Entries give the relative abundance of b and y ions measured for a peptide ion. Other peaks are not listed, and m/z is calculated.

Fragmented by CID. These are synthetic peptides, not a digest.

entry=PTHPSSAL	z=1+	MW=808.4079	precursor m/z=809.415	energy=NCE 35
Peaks
336.167, 22 <b3>; 433.219, 2 <b4>; 474.256, 75 <y5>; 520.251, 6 <b5>; 607.283, 23 <b6>; 611.315, 38 <y6>; 678.321, 100 <b7>; 712.362, 6 <y7>
$$$$

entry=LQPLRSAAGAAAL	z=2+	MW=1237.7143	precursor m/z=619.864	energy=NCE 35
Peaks
203.139, 2 <y2>; 242.150, 24 <b2>; 274.176, 6 <y3>; 339.203, 1 <b3>; 345.213, 2 <y4>; 383.732, 2 <b7++>; 402.235, 4 <y5>; 419.251, 1 <b8++>
447.761, 1 <b9++>; 452.287, 2 <b4>; 473.272, 7 <y6>; 483.280, 16 <b10++>; 499.293, 60 <y11++>; 518.799, 82 <b11++>; 544.309, 3 <y7>; 554.317, 74 <b12++>
563.322, 12 <y12++>; 608.388, 5 <b5>; 631.341, 1 <y8>; 695.420, 2 <b6>; 766.457, 9 <b7>; 787.442, 5 <y9>; 837.494, 17 <b8>; 894.516, 4 <b9>
900.526, 2 <y10>; 965.553, 27 <b10>; 997.579, 100 <y11>; 1036.590, 8 <b11>; 1107.627, 1 <b12>
$$$$

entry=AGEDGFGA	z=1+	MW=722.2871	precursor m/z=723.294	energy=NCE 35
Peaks
258.108, 2 <b3>; 294.145, 2 <y3>; 351.166, 11 <y4>; 373.135, 24 <b4>; 430.157, 11 <b5>; 466.193, 8 <y5>; 577.225, 100 <b6>; 595.236, 8 <y6>
634.247, 35 <b7>; 652.257, 7 <y7>
$$$$

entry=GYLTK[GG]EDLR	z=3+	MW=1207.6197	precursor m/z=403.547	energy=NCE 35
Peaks
175.119, 3 <y1>; 221.092, 21 <b2>; 288.203, 24 <y2>; 334.176, 10 <b3>; 339.184, 9 <b5++>; 387.709, 16 <y5++>; 435.224, 6 <b4>; 438.233, 47 <y6++>
461.219, 3 <b7++>; 494.775, 100 <y7++>; 532.273, 17 <y4>; 576.306, 1 <y8++>; 677.362, 1 <b5>
$$$$

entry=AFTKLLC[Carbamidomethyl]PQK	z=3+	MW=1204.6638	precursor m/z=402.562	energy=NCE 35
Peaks
147.113, 2 <y1>; 186.616, 1 <y3++>; 219.113, 14 <b2>; 266.631, 2 <y4++>; 275.171, 2 <y2>; 337.715, 1 <b6++>; 372.224, 19 <y3>; 417.731, 4 <b7++>
443.763, 3 <y7++>; 494.286, 100 <y8++>; 530.286, 1 <b9++>; 532.255, 5 <y4>; 567.821, 17 <y9++>
$$$$

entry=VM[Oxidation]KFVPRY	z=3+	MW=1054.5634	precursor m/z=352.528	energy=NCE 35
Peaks
182.081, 3 <y1>; 218.121, 20 <y3++>; 247.111, 6 <b2>; 261.641, 2 <b4++>; 311.175, 48 <b5++>; 338.182, 3 <y2>; 375.206, 2 <b3>; 405.237, 3 <y6++>
435.235, 100 <y3>; 437.752, 3 <b7++>; 478.755, 14 <y7++>; 522.274, 8 <b4>; 621.343, 5 <b5>
$$$$

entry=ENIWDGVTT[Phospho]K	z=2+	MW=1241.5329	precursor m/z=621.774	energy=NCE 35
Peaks
244.093, 8 <b2>; 328.127, 4 <y2>; 357.177, 7 <b3>; 429.174, 19 <y3>; 443.689, 5 <y7++>; 500.231, 13 <y8++>; 528.243, 100 <y4>; 543.256, 5 <b4>
557.252, 8 <y9++>; 585.264, 40 <y5>; 658.283, 4 <b5>; 700.291, 48 <y6>; 715.305, 2 <b6>; 814.373, 3 <b7>; 886.371, 56 <y7>; 999.455, 8 <y8>
1096.435, 2 <b9>
$$$$

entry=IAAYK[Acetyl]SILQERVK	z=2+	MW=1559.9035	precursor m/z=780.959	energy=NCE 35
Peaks
246.181, 2 <y2>; 256.166, 6 <b3>; 402.282, 19 <y3>; 419.229, 4 <b4>; 443.279, 1 <y7++>; 486.795, 5 <y8++>; 531.325, 27 <y4>; 571.848, 11 <y9++>
580.322, 3 <b10++>; 589.334, 11 <b5>; 653.380, 44 <y10++>; 658.372, 19 <b11++>; 659.383, 100 <y5>; 676.366, 6 <b6>; 688.898, 78 <y11++>; 707.906, 13 <b12++>
724.417, 33 <y12++>; 772.468, 70 <y6>; 789.451, 6 <b7>; 885.552, 25 <y7>; 902.535, 7 <b8>; 972.584, 99 <y8>; 1030.593, 5 <b9>; 1142.689, 35 <y9>
1159.636, 9 <b10>; 1305.753, 13 <y10>; 1315.737, 10 <b11>; 1376.790, 7 <y11>; 1414.805, 34 <b12>
$$$$

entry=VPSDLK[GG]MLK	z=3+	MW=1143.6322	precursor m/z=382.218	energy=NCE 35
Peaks
147.113, 8 <y1>; 197.128, 3 <b2>; 260.197, 7 <y2>; 317.191, 3 <y4++>; 373.733, 18 <y5++>; 391.237, 10 <y3>; 399.187, 7 <b4>; 431.247, 1 <y6++>
443.229, 2 <b7++>; 474.763, 11 <y7++>; 499.771, 5 <b8++>; 512.271, 6 <b5>; 523.289, 100 <y8++>; 633.375, 2 <y4>
$$$$

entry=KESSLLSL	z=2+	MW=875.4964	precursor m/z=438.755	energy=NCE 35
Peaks
132.102, 12 <y1>; 219.134, 68 <y2>; 258.145, 1 <b2>; 329.692, 2 <b6++>; 332.218, 12 <y3>; 345.177, 3 <b3>; 373.208, 22 <b7++>; 432.209, 2 <b4>
532.334, 2 <y5>; 545.293, 18 <b5>; 619.366, 3 <y6>; 658.377, 100 <b6>; 745.409, 52 <b7>
$$$$

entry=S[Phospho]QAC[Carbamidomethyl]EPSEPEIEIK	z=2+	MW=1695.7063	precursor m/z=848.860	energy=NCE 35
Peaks
260.197, 2 <y2>; 296.064, 2 <b2>; 367.101, 10 <b3>; 389.239, 6 <y3>; 429.234, 7 <y7++>; 502.324, 8 <y4>; 521.277, 1 <y9++>; 527.132, 4 <b4>
631.366, 1 <y5>; 656.175, 17 <b5>; 665.813, 20 <y11++>; 701.332, 8 <y12++>; 728.419, 65 <y6>; 765.361, 1 <y13++>; 857.461, 2 <y7>; 944.494, 2 <y8>
969.302, 14 <b8>; 1041.546, 100 <y9>; 1170.589, 24 <y10>; 1195.397, 1 <b10>; 1308.481, 4 <b11>; 1330.620, 24 <y11>; 1401.657, 5 <y12>; 1437.524, 3 <b12>
1550.608, 3 <b13>
$$$$

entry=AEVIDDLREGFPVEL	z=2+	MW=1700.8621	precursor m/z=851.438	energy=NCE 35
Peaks
261.145, 1 <y2>; 300.155, 1 <b3>; 457.266, 45 <y4>; 604.334, 10 <y5>; 623.309, 1 <b11++>; 643.293, 2 <b6>; 661.356, 3 <y6>; 671.836, 5 <b12++>
701.864, 2 <y12++>; 721.370, 6 <b13++>; 751.398, 1 <y13++>; 756.377, 3 <b7>; 785.891, 22 <b14++>; 790.398, 6 <y7>; 912.479, 10 <b8>; 946.499, 7 <y8>
1041.521, 7 <b9>; 1059.583, 2 <y9>; 1098.543, 14 <b10>; 1174.610, 3 <y10>; 1245.611, 100 <b11>; 1289.637, 5 <y11>; 1402.721, 1 <y12>; 1441.732, 9 <b13>
$$$$

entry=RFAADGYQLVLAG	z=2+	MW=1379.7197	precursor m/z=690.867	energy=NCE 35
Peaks
260.160, 2 <y3>; 511.756, 4 <b9++>; 561.278, 37 <b5>; 618.299, 68 <b6>; 653.351, 100 <b12++>; 781.363, 1 <b7>; 909.421, 2 <b8>; 1022.505, 4 <b9>
1121.574, 12 <b10>; 1234.658, 1 <b11>
$$$$